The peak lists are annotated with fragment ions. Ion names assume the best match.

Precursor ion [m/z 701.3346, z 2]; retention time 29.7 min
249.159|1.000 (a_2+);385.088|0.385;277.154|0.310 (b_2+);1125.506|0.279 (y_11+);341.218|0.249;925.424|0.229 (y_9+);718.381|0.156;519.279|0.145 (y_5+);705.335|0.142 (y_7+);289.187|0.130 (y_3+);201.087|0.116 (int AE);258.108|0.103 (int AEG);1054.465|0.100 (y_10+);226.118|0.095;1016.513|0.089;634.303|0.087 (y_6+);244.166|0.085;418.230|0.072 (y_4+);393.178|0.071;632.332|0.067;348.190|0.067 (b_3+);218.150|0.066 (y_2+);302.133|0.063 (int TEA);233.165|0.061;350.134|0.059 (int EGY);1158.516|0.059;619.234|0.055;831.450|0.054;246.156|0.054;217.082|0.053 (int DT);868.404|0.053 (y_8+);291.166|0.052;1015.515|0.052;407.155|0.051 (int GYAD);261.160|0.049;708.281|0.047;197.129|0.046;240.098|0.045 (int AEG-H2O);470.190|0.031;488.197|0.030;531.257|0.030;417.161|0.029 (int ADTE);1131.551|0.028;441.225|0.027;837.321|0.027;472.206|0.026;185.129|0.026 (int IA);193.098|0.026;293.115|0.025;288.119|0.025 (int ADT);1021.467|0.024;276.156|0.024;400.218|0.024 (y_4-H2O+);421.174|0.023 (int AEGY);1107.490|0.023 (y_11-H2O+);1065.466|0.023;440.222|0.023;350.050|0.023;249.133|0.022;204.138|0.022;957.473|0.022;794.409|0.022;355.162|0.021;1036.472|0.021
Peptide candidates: {"YIAEGYADTEAAK": "very high"}
PTMs: none
Molecular formula: C62H92N14O23
Precursor mass error: +6.2 ppm
Intensity explained: 60%
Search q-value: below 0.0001
Protein match: Isobutyryl-CoA dehydrogenase, mitochondrial (LMXM_27_0930, E9AYZ5)
Residues: 312-324
Protein's organism: Leishmania mexicana
Order not shown by the fragments: Y1-I2, A12-K13

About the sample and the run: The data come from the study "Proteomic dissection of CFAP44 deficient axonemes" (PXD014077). In terms of species, the sample is from Leishmania mexicana MHOM/GT/2001/U1103. Sample details: strain: MHOM/GT/2001/U1103 Cas9 T7; material: flagellar skeletons (axonemes) of promastigotes; genotype: parental (Cas9 T7); extract: detergent- and salt-insoluble flagellar skeleton fraction. Enzyme used for proteolysis: trypsin. Recorded with HCD fragmentation (instrument: Q Exactive).